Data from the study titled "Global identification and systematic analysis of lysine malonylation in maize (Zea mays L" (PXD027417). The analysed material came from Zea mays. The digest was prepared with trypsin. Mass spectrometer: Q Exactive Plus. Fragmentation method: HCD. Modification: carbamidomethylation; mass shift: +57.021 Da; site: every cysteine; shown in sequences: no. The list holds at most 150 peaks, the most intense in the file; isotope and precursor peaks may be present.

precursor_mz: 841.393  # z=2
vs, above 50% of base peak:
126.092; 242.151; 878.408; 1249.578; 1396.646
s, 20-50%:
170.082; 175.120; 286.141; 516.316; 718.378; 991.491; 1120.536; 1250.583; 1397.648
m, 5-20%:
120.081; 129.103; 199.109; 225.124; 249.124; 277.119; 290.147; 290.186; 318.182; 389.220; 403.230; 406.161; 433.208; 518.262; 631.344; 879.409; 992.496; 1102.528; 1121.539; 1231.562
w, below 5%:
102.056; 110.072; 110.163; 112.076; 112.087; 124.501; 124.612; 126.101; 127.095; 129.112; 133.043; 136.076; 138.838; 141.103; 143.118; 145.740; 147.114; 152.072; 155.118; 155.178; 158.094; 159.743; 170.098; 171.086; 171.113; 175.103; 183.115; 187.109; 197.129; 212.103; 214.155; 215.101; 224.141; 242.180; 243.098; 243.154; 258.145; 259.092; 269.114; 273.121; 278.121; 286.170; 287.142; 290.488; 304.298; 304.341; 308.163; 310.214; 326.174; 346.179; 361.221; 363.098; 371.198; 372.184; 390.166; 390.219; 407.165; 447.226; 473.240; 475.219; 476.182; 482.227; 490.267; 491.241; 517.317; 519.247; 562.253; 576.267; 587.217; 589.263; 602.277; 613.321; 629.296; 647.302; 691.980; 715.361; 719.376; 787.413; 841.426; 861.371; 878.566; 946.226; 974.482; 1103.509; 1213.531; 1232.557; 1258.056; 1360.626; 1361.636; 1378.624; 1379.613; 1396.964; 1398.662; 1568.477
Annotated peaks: 175.120 -> y1 +R, 290.147 -> y2 +D, 403.230 -> y3 +I, 516.316 -> y4 +L, 631.344 -> y5 +D, 718.378 -> y6 +S, 878.408 -> y7 +C, 991.491 -> y8 +L, 1120.536 -> y9 +E, 1249.578 -> y10 +E, 1396.646 -> y11 +F, 286.141 -> b2 +AK(mal), 433.208 -> b3 +F, 562.253 -> b4 +E, 158.094 -> y1-NH3, 273.121 -> y2-NH3, 1102.528 -> y9-H2O, 1103.509 -> y9-NH3, 1231.562 -> y10-H2O, 1378.624 -> y11-H2O, 269.114 -> b2-NH3, 258.145 -> a2, 249.124 -> int FE-CO, 259.092 -> int EE, 277.119 -> int FE, 363.098 -> int CSD, 372.184 -> int EEL, 406.161 -> int FEE, 476.182 -> int LCSD, 519.247 -> int FEEL, 102.056 -> imm E, 112.087 -> imm R-NH3, 120.081 -> imm F, 129.112 -> imm R, 133.043 -> imm C(cam), 278.121 -> int FE isotope, 287.142 -> b2 isotope, 407.165 -> int FEE isotope, 517.317 -> y4 isotope, 719.376 -> y6 isotope, 879.409 -> y7 isotope, 992.496 -> y8 isotope, 1121.539 -> y9 isotope, 1232.557 -> y10-H2O isotope, 1250.583 -> y10 isotope, 1379.613 -> y11-H2O isotope, 1397.648 -> y11 isotope, 1398.662 -> y11 2nd isotope
Putative IDs:
* AK(mal)FEELCSDLIDR [about even, 50%]
* AK(mal)FEELCSDLLDR [about even, 50%]
Measured neutral mass: 1680.771 Da